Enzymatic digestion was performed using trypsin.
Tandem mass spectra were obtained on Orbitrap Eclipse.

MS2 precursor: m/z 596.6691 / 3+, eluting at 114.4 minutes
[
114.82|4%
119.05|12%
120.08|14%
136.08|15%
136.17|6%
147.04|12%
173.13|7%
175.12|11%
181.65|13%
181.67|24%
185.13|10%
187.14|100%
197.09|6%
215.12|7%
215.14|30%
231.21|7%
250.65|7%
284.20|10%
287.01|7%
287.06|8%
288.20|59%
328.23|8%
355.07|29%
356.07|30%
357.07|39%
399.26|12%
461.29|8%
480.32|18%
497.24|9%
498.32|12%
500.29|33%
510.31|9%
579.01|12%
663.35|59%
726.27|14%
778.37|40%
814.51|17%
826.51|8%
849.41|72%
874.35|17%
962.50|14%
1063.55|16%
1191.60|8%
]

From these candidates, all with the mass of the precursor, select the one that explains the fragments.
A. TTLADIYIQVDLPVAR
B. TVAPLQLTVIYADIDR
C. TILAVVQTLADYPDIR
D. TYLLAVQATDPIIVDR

TILAVVQTLADYPDIR (C). Matches among the b and y ions: 1 for A, 1 for B, 15 for C and 2 for D.

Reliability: firm
Fragment ions: 187.14 -> a2; 849.41 -> y7; 288.20 -> y2; 663.35 -> y5; 778.37 -> y6; 500.29 -> y4; 215.14 -> b2; 480.32 -> b5-H2O; 1063.55 -> y9; 136.08 -> imm(Y); 962.50 -> y8; 399.26 -> b4; 498.32 -> b5; 175.12 -> y1; 284.20 -> internal LAV; 185.13 -> internal LA; 826.51 -> b8; 1191.60 -> y10; 328.23 -> b3; 250.65 -> y4^2+